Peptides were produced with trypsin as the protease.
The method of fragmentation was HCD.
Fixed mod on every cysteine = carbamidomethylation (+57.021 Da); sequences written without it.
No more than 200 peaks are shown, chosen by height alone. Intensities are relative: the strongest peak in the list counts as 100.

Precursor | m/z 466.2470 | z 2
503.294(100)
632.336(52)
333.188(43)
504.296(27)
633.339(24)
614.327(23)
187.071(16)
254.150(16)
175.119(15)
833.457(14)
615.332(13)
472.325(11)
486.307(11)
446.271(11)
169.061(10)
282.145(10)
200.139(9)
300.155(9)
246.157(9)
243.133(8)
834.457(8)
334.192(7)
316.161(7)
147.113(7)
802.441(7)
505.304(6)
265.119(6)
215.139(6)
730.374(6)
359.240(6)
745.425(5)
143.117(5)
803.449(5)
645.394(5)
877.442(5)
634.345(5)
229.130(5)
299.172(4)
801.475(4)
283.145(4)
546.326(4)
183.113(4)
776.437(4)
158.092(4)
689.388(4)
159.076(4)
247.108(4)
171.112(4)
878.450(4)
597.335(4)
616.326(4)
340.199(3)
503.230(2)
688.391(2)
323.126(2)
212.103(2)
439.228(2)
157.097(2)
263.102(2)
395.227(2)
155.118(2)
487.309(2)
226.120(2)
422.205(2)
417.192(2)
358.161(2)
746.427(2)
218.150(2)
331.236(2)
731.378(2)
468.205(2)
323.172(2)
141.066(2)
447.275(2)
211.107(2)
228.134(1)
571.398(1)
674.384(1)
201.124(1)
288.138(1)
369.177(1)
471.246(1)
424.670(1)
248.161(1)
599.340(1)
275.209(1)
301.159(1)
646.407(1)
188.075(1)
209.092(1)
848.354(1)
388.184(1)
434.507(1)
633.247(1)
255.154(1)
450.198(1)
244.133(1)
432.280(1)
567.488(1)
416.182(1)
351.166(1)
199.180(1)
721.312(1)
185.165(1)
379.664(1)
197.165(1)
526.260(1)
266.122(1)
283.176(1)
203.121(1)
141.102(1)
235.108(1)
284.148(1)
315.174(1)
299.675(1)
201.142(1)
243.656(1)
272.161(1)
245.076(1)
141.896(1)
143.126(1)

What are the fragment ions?
ion	m/z
int GL-CO	143.12
y1-NH3	158.09
a2	159.08
b2-H2O	169.06
int GL	171.11
y1	175.12
int IS-H2O	183.11
b2	187.07
b2 M+1	188.08
int IS	201.12
int LE-CO	215.14
y2-NH3	229.13
int LE	243.13
y2	246.16
a3	272.16
b3-H2O	282.15
b3-H2O M+1	283.15
b3-H2O M+2	284.15
b3	300.16
b3 M+1	301.16
y3-H2O	315.17
y3-NH3	316.16
y3	333.19
y3 M+1	334.19
y4	446.27
y4 M+1	447.28
b5-H2O	468.21
y5	503.29
y5 M+1	504.30
y5 M+2	505.30
y6-H2O	614.33
y6-H2O M+1	615.33
y6	632.34
y6 M+1	633.34
y6 M+2	634.35
y7	745.43
y7 M+1	746.43
y8	802.44
y8 M+1	803.45

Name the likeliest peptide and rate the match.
{"EGLEGISAR": "99%"}
Probably mixed in: VGMVNTLAK (2+), giving y1 147.11, b2 157.10, y2 218.15, b3 288.14, y3 331.24, y4 432.28, y5 546.33, y6 645.39, y7 776.44, y8 833.46